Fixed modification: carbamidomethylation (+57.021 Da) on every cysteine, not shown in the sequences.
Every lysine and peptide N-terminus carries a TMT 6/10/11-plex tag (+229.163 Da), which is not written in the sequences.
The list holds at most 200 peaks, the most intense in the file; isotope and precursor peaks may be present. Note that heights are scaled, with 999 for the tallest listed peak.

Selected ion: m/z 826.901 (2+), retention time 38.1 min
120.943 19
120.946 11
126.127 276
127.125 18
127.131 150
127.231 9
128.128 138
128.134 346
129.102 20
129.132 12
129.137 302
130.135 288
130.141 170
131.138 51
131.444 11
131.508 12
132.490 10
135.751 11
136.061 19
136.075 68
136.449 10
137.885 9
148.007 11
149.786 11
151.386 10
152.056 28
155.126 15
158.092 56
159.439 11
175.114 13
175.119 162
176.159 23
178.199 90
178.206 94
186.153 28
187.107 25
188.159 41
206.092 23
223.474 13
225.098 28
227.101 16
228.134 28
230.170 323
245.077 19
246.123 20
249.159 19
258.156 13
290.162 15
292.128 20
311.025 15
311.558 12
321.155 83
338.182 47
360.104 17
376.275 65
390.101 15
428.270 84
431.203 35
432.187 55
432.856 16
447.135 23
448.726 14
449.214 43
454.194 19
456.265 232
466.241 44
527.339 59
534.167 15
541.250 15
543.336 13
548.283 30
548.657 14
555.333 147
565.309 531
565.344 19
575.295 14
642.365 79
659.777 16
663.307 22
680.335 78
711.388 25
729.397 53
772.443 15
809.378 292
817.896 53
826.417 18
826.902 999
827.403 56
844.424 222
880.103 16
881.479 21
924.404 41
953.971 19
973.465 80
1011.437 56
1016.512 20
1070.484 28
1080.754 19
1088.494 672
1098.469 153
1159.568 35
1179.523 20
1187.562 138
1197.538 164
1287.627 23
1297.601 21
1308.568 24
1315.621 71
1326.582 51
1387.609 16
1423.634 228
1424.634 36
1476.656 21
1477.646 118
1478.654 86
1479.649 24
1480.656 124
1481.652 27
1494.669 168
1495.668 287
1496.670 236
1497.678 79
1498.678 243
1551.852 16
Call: PEVSSDEDVQYR (0.99)
Molecular formula: C67[13C]4H110N17[15N]O27 | Calculated mass: 1651.7892 Da | Bond coverage: 11 of 11 | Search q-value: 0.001 | Protein: Trifunctional enzyme subunit alpha, mitochondrial (Hadha, Q8BMS1) | Precursor neutral mass: 1651.787 Da | Stretches of unproven order: none
Interpreted peaks: 126.127: reporter ion | 127.125: reporter ion | 127.131: reporter ion | 128.128: reporter ion | 128.134: reporter ion | 129.132: reporter ion | 129.137: reporter ion | 130.135: reporter ion | 130.141: reporter ion | 131.138: reporter ion | 136.075: Y immonium | 158.092: y(1)-NH3 | 175.119: y(1) | 187.107: int. VS | 228.134: int. VQ | 230.170: intact tag | 245.077: int. DE | 292.128: int. QY | 321.155: y(2)-NH3 | 338.182: y(2) | 360.104: int. DED | 428.270: a(2) | 447.135: int. SDED | 449.214: y(3)-NH3 | 454.194: y(7)-NH3^2+ | 456.265: b(2) | 466.241: y(3) | 527.339: a(3) | 548.283: y(4)-NH3 | 555.333: b(3) | 565.309: y(4) | 642.365: b(4) | 663.307: y(5)-NH3 | 680.335: y(5) | 711.388: b(5)-H2O | 729.397: b(5) | 809.378: y(6) | 817.896: precursor-H2O^2+ | 826.902: precursor^2+ | 827.403: precursor^2+ 13C | 844.424: b(6) | 924.404: y(7) | 973.465: b(7) | 1011.437: y(8) | 1070.484: b(8)-H2O | 1088.494: b(8) | 1098.469: y(9) | 1159.568: a(9) | 1179.523: y(10)-H2O | 1187.562: b(9) | 1197.538: y(10) | 1287.627: a(10) | 1297.601: b(10)-H2O | 1308.568: y(11)-H2O | 1315.621: b(10) | 1326.582: y(11)

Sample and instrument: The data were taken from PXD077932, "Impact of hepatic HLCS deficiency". Derived from Mus musculus. Experimental condition: run type: fraction series; material: liver; genotype: Hlcs floxed; time: 24 h fasted; tmt mix: eGFP-injected control and iCre-injected Hlcs liver knockout; fraction: 17. Proteins were proteolysed with trypsin. The peptide ions were fragmented by HCD; the mass spectrometer was Orbitrap Fusion Lumos.